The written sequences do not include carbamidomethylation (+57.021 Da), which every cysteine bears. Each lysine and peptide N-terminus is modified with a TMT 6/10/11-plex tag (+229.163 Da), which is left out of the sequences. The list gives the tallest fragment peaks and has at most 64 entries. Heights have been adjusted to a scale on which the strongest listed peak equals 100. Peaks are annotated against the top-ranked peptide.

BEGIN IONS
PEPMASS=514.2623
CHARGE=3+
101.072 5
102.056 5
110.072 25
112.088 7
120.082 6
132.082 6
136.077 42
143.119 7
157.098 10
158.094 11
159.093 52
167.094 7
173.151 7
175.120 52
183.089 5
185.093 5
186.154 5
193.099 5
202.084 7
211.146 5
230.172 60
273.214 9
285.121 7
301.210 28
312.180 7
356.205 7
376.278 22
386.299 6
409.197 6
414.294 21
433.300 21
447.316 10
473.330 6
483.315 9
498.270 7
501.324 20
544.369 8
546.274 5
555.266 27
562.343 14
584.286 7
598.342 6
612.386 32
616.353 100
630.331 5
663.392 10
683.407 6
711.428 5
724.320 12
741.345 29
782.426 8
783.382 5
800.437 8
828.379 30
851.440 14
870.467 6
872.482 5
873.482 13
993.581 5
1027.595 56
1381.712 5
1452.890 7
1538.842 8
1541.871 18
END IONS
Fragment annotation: E immonium = 102.056, H immonium = 110.072, R-NH3 immonium = 112.088, int(PS-CO) = 157.098, y1-NH3 = 158.094, W immonium = 159.093, y1 = 175.120, int(PS) = 185.093, intact tag = 230.172, a1 = 273.214, b1 = 301.210, y2 = 312.180, a2 = 386.299, y3-NH3 = 409.197, b2 = 414.294, a3 = 473.330, b3-H2O = 483.315, b3 = 501.324, y4 = 555.266, b4-H2O = 598.342, b4 = 616.353, y5-NH3 = 724.320, y5 = 741.345, b6-H2O = 782.426, b6 = 800.437, y6 = 828.379
Putative IDs:
#1 AISDPSWENHR, probability 0.99
Mods: only the fixed ones; Error: +1.2 ppm; Bond coverage: 9 of 10; Protein match: Aminotransferase (tyrB1, Q0KCH9); Cleavage: one end was not made by the enzyme; Order not fixed by the main ion series: E8-N9

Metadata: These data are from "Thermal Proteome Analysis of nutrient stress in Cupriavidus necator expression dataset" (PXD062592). Source species: Cupriavidus necator H16. Recorded for this sample: strain: H16; material: cells. Protein digestion was performed with trypsin. MS/MS acquired on Q Exactive. Where isotope peaks gave a fragment's charge, it was converted to its singly charged m/z.